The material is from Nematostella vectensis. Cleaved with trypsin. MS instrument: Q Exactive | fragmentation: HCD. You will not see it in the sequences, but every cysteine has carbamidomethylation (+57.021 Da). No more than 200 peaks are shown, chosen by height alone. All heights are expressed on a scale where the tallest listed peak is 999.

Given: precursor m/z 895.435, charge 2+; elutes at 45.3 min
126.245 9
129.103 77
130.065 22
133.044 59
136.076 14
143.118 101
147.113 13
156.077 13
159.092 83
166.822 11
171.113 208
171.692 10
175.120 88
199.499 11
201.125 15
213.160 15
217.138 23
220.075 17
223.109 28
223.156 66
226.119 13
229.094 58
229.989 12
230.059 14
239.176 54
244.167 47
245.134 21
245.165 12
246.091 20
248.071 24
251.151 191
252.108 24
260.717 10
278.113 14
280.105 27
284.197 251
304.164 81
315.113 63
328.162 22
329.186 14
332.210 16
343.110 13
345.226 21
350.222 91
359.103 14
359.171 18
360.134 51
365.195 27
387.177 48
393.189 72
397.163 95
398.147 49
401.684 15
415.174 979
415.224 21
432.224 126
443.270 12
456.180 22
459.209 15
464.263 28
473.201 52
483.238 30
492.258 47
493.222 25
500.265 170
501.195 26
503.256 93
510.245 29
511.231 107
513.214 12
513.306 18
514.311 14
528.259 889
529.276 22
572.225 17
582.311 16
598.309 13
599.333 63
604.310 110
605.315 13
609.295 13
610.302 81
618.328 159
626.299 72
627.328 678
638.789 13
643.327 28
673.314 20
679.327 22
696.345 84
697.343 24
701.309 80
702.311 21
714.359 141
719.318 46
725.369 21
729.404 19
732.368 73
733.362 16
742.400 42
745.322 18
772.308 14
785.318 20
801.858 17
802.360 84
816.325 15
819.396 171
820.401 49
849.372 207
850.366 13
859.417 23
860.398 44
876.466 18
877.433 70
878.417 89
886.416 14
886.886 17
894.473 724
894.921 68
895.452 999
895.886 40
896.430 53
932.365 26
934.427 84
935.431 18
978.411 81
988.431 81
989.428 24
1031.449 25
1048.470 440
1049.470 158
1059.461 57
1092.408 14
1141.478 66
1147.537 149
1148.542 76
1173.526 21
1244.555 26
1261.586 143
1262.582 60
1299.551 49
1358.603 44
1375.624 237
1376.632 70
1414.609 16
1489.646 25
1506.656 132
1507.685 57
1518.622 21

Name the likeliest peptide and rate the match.
AVIMNNVNDSQTAQER
Estimated probability: 0.99

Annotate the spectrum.
a2 (143.118) | b2 (171.113) | y1 (175.120) | b3 (284.197) | y2 (304.164) | internal-NNV (328.162) | internal-MNN (360.134) | y3 (432.224) | y8-NH3^2 (459.209) | y4 (503.256) | b5 (529.276) | y5 (604.310) | y5 13C (605.315) | b6-NH3 (626.299) | b6 (643.327) | y6-H2O (714.359) | b7-NH3 (725.369) | y6 (732.368) | b7 (742.400) | y13-NH3^2 (745.322) | y14-NH3^2 (801.858) | y7 (819.396) | y7 13C (820.401) | precursor-H2O^2 (886.416) | y8 (934.427) | y8 13C (935.431) | y9-NH3 (1031.449) | y9 (1048.470) | y9 13C (1049.470) | y10 (1147.537) | y10 13C (1148.542) | y11-NH3 (1244.555) | y11 (1261.586) | y11 13C (1262.582) | y12-NH3 (1358.603) | y12 (1375.624) | y12 13C (1376.632) | y13-NH3 (1489.646) | y13 (1506.656)

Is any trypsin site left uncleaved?
It has none.

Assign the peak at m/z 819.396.
m/z 819.396 is identified as y7, representing the last 7 residues (SQTAQER), charge 1+.

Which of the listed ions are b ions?
b2, b3, b5, b6 and b7.